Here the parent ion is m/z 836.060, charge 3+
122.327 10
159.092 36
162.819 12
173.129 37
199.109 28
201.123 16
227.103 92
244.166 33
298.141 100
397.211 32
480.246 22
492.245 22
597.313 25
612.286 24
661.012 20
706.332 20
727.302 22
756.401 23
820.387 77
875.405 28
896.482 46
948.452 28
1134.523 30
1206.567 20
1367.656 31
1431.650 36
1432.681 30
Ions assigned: y(2) +PK (244.17), y(4) +TM(+15.99) (492.25), y(6) +DV (706.33), y(7) +N (820.39), y(8) +Q (948.45), y(9) +W (1134.52), y(12) +PEA (1431.65), b(2) +SL (201.12), b(6) (597.31), y(12)-CH4SO (1367.66), b(5)-H2O (480.25), a(2) (173.13), PE-CO internal (199.11), PE internal (227.10), PEA internal (298.14), imm W (159.09)
Peptide candidates:
  SLPEAVMTM(+15.99)VPEAWQNDVTM(+15.99)PK | tentative
  SLPEAVM(+15.99)TMVPEAWQNDVTM(+15.99)PK | speculative
Observed mass: 2505.158 Da

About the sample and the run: The study covers Spodoptera frugiperda and Trichoplusia ni. Recorded for this sample: strain: High Five; material: cells; extract: tryptic peptides, high pH reversed-phase prefractionated; method: MaxQuant Andromeda peak list, HCD FTMS. Proteins were proteolysed with trypsin. Charge deconvolution was applied to those fragments whose charge was readable.